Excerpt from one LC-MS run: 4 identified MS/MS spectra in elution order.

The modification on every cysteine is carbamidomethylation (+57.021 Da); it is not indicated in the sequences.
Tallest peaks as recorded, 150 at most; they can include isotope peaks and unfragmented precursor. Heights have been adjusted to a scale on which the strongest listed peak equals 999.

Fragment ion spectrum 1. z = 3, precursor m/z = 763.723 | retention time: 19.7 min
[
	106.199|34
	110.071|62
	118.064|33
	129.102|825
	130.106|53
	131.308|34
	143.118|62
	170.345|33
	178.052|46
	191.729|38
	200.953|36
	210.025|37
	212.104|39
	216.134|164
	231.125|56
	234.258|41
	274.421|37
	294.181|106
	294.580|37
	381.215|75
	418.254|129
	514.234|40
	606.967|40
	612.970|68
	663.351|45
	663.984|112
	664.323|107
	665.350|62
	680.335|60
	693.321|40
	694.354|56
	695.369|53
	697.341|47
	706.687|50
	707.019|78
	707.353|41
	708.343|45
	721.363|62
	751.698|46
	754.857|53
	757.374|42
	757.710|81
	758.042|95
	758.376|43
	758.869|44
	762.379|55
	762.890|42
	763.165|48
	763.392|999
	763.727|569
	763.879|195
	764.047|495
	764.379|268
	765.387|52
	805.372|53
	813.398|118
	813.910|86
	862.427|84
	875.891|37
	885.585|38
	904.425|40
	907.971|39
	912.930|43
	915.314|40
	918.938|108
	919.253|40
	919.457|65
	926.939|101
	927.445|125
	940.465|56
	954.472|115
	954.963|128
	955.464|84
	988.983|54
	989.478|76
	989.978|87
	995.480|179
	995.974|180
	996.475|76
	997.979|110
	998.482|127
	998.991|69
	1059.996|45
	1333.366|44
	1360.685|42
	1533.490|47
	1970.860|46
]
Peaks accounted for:
| m/z | ion |
|---|---|
| 110.071 | Imm-H |
| 143.118 | a2 |
| 294.181 | y2 |
| 381.215 | y3 |
| 418.254 | b4-H2O |
| 663.351 | y6 |
| 663.984 | y18³⁺ |
| 664.323 | y18³⁺+i |
| 694.354 | b6 |
| 697.341 | b13-NH3²⁺ |
| 706.687 | y19³⁺ |
| 707.019 | y19³⁺+i |
| 707.353 | y19³⁺+2i |
| 757.374 | precursor-H2O³⁺ |
| 757.710 | precursor-NH3³⁺ |
| 758.042 | precursor-NH3³⁺+i |
| 758.376 | precursor-NH3³⁺+2i |
| 813.398 | b15²⁺ |
| 862.427 | b8 |
| 918.938 | b17²⁺ |
| 919.457 | b9 |
| 926.939 | y17²⁺ |
| 927.445 | y17²⁺+i |
| 954.472 | b18²⁺ |
| 988.983 | b19-H2O²⁺ |
| 989.478 | b19-NH3²⁺ |
| 989.978 | b19-NH3²⁺+i |
| 995.480 | y18²⁺ |
| 995.974 | y18²⁺+i |
| 996.475 | y18²⁺+2i |
| 997.979 | b19²⁺ |
| 998.482 | b19²⁺+i |
| 998.991 | b19²⁺+2i |
Potential peptides:
#1 GIKHEEAPGHRPTTNPNASKF via the M+1 peak 0.90

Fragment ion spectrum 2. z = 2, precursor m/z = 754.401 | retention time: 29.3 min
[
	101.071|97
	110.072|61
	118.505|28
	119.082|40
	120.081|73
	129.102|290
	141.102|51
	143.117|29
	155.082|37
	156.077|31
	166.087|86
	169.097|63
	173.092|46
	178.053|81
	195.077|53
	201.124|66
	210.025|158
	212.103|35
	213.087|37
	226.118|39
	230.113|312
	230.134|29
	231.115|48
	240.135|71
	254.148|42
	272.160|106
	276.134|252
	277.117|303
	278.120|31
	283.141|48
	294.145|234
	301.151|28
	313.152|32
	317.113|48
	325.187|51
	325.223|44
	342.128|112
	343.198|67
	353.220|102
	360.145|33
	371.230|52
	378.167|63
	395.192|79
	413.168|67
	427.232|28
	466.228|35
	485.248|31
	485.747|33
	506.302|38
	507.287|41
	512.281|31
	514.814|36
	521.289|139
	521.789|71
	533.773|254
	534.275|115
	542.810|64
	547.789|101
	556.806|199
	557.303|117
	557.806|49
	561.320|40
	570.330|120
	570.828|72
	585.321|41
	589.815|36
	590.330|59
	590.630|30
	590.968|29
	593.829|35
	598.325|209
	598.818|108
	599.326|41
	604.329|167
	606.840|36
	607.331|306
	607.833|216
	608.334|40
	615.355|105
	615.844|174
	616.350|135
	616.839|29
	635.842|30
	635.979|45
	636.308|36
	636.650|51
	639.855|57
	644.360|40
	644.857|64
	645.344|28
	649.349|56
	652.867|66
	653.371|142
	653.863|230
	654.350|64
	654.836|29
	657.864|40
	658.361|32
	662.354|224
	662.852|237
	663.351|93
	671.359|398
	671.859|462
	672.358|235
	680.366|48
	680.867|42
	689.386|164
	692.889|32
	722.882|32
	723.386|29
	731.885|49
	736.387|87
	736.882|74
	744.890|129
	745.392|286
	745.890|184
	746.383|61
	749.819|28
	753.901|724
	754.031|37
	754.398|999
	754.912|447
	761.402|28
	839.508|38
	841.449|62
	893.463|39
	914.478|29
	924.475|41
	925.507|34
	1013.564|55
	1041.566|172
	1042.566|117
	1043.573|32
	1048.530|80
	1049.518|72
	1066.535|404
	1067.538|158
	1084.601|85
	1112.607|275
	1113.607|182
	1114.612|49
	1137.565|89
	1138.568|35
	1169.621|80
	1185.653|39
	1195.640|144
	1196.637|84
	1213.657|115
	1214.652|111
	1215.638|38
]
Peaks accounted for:
| m/z | ion |
|---|---|
| 101.071 | Imm-Q |
| 120.081 | Imm-F |
| 166.087 | y1 |
| 254.148 | TVA-H2O internal |
| 272.160 | TVA internal |
| 276.134 | y2-H2O |
| 277.117 | y2-NH3 |
| 278.120 | y2-NH3+i |
| 283.141 | ATQ-H2O internal |
| 294.145 | y2 |
| 301.151 | ATQ internal |
| 313.152 | b3-H2O |
| 378.167 | y3-NH3 |
| 395.192 | y3 |
| 466.228 | y4 |
| 512.281 | b9-H2O²⁺ |
| 521.289 | b9²⁺ |
| 521.789 | b9²⁺+i |
| 556.806 | b10²⁺ |
| 557.303 | b10²⁺+i |
| 557.806 | b10²⁺+2i |
| 598.325 | b5-NH3 |
| 598.818 | b11-NH3²⁺ |
| 599.326 | b11-NH3²⁺+i |
| 607.331 | b11²⁺ |
| 607.833 | b11²⁺+i |
| 608.334 | b11²⁺+2i |
| 615.355 | b5 |
| 644.360 | y11-NH3²⁺ |
| 644.857 | y11-NH3²⁺+i |
| 652.867 | y11²⁺ |
| 653.371 | y11²⁺+i |
| 662.354 | b12-H2O²⁺ |
| 662.852 | b12-NH3²⁺ |
| 663.351 | b12-NH3²⁺+i |
| 671.359 | b12²⁺ |
| 671.859 | b12²⁺+i |
| 672.358 | b12²⁺+2i |
| 744.890 | precursor-H2O²⁺ |
| 745.392 | precursor-NH3²⁺ |
| 745.890 | precursor-NH3²⁺+i |
| 753.901 | precursor²⁺ |
| 754.398 | precursor²⁺+i |
| 841.449 | b7 |
| 924.475 | b8-H2O |
| 1041.566 | b9 |
| 1042.566 | b9+i |
| 1043.573 | b9+2i |
| 1048.530 | y9 |
| 1112.607 | b10 |
| 1113.607 | b10+i |
| 1114.612 | b10+2i |
| 1185.653 | a11 |
| 1195.640 | b11-H2O |
| 1196.637 | b11-H2O+i |
| 1213.657 | b11 |
| 1214.652 | b11+i |
Potential peptides:
#1 SDKKRPETVATQF via the M+1 peak 0.99

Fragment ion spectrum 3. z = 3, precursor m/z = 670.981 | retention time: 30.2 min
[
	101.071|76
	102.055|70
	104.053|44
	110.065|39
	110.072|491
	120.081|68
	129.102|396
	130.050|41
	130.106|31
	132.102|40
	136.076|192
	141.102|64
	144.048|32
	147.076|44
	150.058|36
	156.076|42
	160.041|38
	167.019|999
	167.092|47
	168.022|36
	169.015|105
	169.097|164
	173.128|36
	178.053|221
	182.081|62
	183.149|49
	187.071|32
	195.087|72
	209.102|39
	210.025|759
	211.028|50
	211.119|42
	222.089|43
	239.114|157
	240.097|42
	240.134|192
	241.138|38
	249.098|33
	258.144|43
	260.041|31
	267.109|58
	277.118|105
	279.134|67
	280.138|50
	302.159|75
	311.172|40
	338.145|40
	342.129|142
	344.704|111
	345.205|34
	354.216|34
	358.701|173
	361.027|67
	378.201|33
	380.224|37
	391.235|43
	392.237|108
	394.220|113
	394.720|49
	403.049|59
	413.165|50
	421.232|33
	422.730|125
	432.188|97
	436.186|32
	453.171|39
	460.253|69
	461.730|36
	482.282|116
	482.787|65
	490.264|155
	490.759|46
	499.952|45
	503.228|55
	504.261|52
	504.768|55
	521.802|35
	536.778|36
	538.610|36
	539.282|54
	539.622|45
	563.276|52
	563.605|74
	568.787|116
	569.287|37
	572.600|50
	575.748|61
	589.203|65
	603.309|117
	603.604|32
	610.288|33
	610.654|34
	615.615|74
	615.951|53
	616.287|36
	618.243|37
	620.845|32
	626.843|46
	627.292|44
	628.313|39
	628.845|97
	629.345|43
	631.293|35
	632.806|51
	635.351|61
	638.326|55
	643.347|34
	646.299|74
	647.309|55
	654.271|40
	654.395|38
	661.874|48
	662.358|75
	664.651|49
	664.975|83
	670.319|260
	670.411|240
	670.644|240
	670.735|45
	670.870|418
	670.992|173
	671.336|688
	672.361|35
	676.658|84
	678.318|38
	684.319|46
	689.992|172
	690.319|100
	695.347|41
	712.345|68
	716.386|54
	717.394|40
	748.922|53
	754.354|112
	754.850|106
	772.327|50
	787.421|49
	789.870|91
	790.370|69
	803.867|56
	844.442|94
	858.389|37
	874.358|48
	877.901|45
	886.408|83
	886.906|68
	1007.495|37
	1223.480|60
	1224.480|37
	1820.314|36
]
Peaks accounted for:
| m/z | ion |
|---|---|
| 101.071 | Imm-Q |
| 102.055 | Imm-E |
| 110.072 | Imm-H |
| 120.081 | Imm-F |
| 136.076 | Imm-Y |
| 211.119 | a2 |
| 239.114 | b2 |
| 277.118 | y2-H2O |
| 302.159 | b5²⁺ |
| 338.145 | AHE internal |
| 358.701 | b6²⁺ |
| 394.220 | b7²⁺ |
| 394.720 | b7²⁺+i |
| 422.730 | b8²⁺ |
| 432.188 | y3 |
| 453.171 | DAHE internal |
| 503.228 | y4 |
| 504.261 | b9²⁺ |
| 504.768 | b9²⁺+i |
| 568.787 | b10²⁺ |
| 569.287 | b10²⁺+i |
| 603.309 | b5 |
| 618.243 | y5 |
| 632.806 | b11²⁺ |
| 664.651 | precursor-H2O³⁺ |
| 664.975 | precursor-NH3³⁺ |
| 670.644 | precursor³⁺ |
| 716.386 | b6 |
| 717.394 | b6+i |
| 754.354 | b13²⁺ |
| 754.850 | b13²⁺+i |
| 787.421 | b7 |
| 789.870 | b14²⁺ |
| 790.370 | b14²⁺+i |
| 844.442 | b8 |
| 858.389 | b15²⁺ |
| 874.358 | y7 |
| 877.901 | y15-NH3²⁺ |
| 886.408 | y15²⁺ |
| 886.906 | y15²⁺+i |
| 1007.495 | b9 |
| 1223.480 | y10 |
| 1224.480 | y10+i |
Potential peptides:
#1 THARHLAGYEQQDAHEF via the M+1 peak 0.99

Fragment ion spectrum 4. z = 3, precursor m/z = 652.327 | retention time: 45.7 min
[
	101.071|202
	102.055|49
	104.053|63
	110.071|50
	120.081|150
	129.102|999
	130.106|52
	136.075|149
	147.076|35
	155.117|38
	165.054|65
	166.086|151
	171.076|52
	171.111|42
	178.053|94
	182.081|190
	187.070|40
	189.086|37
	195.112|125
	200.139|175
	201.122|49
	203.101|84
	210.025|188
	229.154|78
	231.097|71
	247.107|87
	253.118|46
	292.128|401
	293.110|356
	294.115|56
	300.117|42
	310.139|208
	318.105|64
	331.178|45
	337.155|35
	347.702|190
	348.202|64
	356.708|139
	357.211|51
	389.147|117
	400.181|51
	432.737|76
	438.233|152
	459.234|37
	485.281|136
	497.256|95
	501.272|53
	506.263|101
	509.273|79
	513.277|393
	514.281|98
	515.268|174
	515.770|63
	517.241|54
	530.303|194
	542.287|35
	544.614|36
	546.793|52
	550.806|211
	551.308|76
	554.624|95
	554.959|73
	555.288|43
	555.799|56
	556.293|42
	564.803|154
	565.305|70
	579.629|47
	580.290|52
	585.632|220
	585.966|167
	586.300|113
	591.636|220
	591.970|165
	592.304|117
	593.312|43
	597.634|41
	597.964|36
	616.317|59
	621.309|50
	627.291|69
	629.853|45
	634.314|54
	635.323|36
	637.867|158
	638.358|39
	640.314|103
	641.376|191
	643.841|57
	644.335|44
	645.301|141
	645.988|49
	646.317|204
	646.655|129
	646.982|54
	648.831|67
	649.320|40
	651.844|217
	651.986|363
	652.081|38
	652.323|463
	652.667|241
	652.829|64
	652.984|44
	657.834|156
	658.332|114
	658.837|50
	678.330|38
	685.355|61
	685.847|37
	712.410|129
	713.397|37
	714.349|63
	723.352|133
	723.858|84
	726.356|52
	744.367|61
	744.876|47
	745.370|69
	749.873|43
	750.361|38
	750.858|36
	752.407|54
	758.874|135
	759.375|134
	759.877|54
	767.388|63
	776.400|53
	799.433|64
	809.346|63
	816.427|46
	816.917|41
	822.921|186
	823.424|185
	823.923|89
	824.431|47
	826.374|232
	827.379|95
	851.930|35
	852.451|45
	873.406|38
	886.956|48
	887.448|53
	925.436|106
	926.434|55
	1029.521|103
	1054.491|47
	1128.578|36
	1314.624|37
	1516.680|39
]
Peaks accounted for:
| m/z | ion |
|---|---|
| 101.071 | Imm-Q |
| 102.055 | Imm-E |
| 104.053 | Imm-M |
| 136.075 | Imm-Y |
| 171.076 | ST-H2O internal |
| 182.081 | y1 |
| 187.070 | GE internal |
| 189.086 | ST internal |
| 200.139 | KA internal |
| 203.101 | TE-CO internal |
| 231.097 | TE internal |
| 292.128 | y2-H2O |
| 293.110 | y2-NH3 |
| 294.115 | y2-NH3+i |
| 310.139 | y2 |
| 331.178 | MAK internal |
| 347.702 | b6-H2O²⁺ |
| 348.202 | b6-H2O²⁺+i |
| 356.708 | b6²⁺ |
| 357.211 | b6²⁺+i |
| 389.147 | GEMA internal |
| 438.233 | y3 |
| 459.234 | MAKQ internal |
| 485.281 | a4 |
| 506.263 | b9-H2O²⁺ |
| 509.273 | y4 |
| 513.277 | b4 |
| 514.281 | b4+i |
| 515.268 | b9²⁺ |
| 515.770 | b9²⁺+i |
| 555.799 | b10-H2O²⁺ |
| 564.803 | b10²⁺ |
| 565.305 | b10²⁺+i |
| 640.314 | y5 |
| 641.376 | b5 |
| 645.988 | precursor-H2O³⁺ |
| 646.317 | precursor-NH3³⁺ |
| 646.655 | precursor-NH3³⁺+i |
| 648.831 | b12-H2O²⁺ |
| 649.320 | b12-NH3²⁺ |
| 657.834 | b12²⁺ |
| 658.332 | b12²⁺+i |
| 658.837 | b12²⁺+2i |
| 712.410 | b6 |
| 714.349 | b13-H2O²⁺ |
| 723.352 | b13²⁺ |
| 723.858 | b13²⁺+i |
| 749.873 | b14-H2O²⁺ |
| 750.361 | b14-NH3²⁺ |
| 750.858 | b14-NH3²⁺+i |
| 758.874 | b14²⁺ |
| 759.375 | b14²⁺+i |
| 759.877 | b14²⁺+2i |
| 799.433 | b7 |
| 809.346 | y7-NH3 |
| 822.921 | b15²⁺ |
| 823.424 | b15²⁺+i |
| 823.923 | b15²⁺+2i |
| 824.431 | b15²⁺+3i |
| 826.374 | y7 |
| 827.379 | y7+i |
| 886.956 | b16²⁺ |
| 925.436 | y8 |
| 926.434 | y8+i |
| 1029.521 | b9 |
| 1054.491 | y9 |
Potential peptides:
#1 RENIKASTEVGEMAKQY via the M+1 peak 0.99

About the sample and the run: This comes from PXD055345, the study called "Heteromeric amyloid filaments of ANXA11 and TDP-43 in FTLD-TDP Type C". The sample analysed here came from Homo sapiens. Experimental condition: material: prefrontal cortex, sarkosyl-insoluble filament extract; clinical group: FTLD-TDP type C; extract: sarkosyl-insoluble, chymotrypsin digest; fraction: 2. Cleavage enzyme: chymotrypsin. These are HCD spectra acquired on Q Exactive Plus.